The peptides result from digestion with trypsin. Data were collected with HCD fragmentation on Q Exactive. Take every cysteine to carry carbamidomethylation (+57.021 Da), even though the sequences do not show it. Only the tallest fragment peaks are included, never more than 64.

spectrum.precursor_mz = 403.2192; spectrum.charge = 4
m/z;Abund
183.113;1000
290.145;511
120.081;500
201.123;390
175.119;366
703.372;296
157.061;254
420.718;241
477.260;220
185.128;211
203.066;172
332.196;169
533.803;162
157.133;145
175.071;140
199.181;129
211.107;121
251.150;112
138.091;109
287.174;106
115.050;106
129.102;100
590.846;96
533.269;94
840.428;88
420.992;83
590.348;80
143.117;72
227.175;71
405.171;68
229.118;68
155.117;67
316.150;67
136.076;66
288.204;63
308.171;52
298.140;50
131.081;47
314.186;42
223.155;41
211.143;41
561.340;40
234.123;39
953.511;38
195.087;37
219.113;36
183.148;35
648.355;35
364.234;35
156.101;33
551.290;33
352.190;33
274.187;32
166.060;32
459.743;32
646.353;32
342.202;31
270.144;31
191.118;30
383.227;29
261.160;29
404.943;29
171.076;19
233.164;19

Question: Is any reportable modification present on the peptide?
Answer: The answer is no.

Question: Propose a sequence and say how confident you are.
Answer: EVSDLLLHGIKDDR
Est. probability: 99%

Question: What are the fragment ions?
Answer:
175.119: y1
290.145: y2
405.171: y3
533.269: y4
646.353: y5
703.372: y6
352.190: y6^2
840.428: y7
420.718: y7^2
953.511: y8
477.260: y8^2
533.803: y9^2
590.348: y10^2
229.118: b2
316.150: b3
211.107: b2-18
298.140: b3-18
201.123: a2
308.171: internal-LHG
342.202: internal-DLL
364.234: internal-LLH
590.846: y10^2+i